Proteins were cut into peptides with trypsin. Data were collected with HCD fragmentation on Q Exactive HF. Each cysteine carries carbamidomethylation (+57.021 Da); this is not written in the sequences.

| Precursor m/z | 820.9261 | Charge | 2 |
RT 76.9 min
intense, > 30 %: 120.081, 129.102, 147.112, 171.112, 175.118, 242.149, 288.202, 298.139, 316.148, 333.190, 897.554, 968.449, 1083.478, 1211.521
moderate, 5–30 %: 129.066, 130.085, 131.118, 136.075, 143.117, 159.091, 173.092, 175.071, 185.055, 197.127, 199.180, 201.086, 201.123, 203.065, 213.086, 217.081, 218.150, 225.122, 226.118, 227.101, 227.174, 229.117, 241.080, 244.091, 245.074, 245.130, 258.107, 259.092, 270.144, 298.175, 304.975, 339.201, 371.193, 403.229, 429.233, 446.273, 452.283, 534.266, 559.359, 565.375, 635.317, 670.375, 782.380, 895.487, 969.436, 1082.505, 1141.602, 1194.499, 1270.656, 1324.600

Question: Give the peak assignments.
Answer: y1-H2O+ = 129.102 | y1-NH3+ = 130.085 | a2+ = 143.117 | y1+ = 147.112 | imm W = 159.091 | b2+ = 171.112 | b3+ = 242.149 | internal GAE = 258.107 | y2+ = 333.190 | internal PQI = 339.201 | b4+ = 371.193 | y3+ = 446.273 | internal PQIL = 452.283 | y4+ = 559.359 | y7+ = 897.554 | b10+ = 1082.505 | y10+ = 1270.656

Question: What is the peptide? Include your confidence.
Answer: LGAEEDEPQILLWK (secure)
Likely co-fragmented peptide: DSLLQDGEFTMDLR/2 at m/z 820.38, with y1+ = 175.118 | b2+ = 203.065 | y2+ = 288.202 | b3+ = 316.148 | y3+ = 403.229 | b4+ = 429.233 | y4+ = 534.266 | y5+ = 635.317 | y6+ = 782.380 | y8+ = 968.449 | y9+ = 1083.478